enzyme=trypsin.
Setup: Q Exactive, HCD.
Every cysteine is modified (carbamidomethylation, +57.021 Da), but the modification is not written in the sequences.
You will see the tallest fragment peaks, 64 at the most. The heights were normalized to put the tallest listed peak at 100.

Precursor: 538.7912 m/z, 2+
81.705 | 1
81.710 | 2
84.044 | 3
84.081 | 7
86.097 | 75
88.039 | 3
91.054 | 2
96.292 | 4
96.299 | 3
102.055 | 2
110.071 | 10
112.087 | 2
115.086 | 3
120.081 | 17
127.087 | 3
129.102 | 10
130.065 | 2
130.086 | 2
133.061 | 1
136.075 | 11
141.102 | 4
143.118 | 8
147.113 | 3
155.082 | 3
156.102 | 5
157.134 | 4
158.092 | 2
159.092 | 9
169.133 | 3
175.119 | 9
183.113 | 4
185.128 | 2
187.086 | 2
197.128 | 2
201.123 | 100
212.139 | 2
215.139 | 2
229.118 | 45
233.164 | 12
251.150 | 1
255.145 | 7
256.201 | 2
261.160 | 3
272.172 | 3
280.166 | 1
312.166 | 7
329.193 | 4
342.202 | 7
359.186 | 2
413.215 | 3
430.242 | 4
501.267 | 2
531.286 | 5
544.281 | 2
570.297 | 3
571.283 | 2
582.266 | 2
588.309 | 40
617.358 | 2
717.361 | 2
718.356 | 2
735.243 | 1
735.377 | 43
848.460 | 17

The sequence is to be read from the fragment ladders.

With m/z 538.7912 and charge 2+, the precursor has a neutral mass of 1075.568 Da.

From a start of water plus a proton (19.018), the y ions read from the C-terminal end:
y1 175.119: +156.101 = R
y2 272.172: +97.053 = P
y3 329.193: +57.021 = G
y4 430.242: +101.049 = T
y5 531.286: +101.044 = T
y6 588.309: +57.023 = G
y7 735.377: +147.068 = F
y8 848.460: +113.083 = L/I
Interval from the last y ion to the full peptide (MH+): 228.12 = a gap that could be D + L/I, or E + V

The b ions, taken from the N-terminus, build up from a proton (1.007):
b2 229.118: +228.111 = a gap that could be D + L/I, or E + V, or M + P
b3 342.202: +113.084 = L/I

Partial sequence: (228.111 Da)LFGTTGPR. L stands for leucine or isoleucine, which have the same mass.

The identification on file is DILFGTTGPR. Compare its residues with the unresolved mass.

DI accounts for the 228.111 gap (calc. 228.111).
Its calculated mass is 1075.566 Da, and the precursor gives 1075.568.

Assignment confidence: 99%
Fragment assignments: Imm-L/I = 86.097 | a1+ = 88.039 | Imm-R-NH3 = 112.087 | Imm-F = 120.081 | internal-GP-CO = 127.087 | internal-GP = 155.082 | y1-NH3+ = 158.092 | y1+ = 175.119 | a2+ = 201.123 | b2+ = 229.118 | internal-LF-CO = 233.164 | y2-NH3+ = 255.145 | internal-LF = 261.160 | y2+ = 272.172 | y3-NH3+ = 312.166 | y3+ = 329.193 | b3+ = 342.202 | y7-H2O++ = 359.186 | y4-NH3+ = 413.215 | y4+ = 430.242 | y5+ = 531.286 | y6-H2O+ = 570.297 | y6-NH3+ = 571.283 | y6+ = 588.309 | y7-H2O+ = 717.361 | y7-NH3+ = 718.356 | y7+ = 735.377 | y8+ = 848.460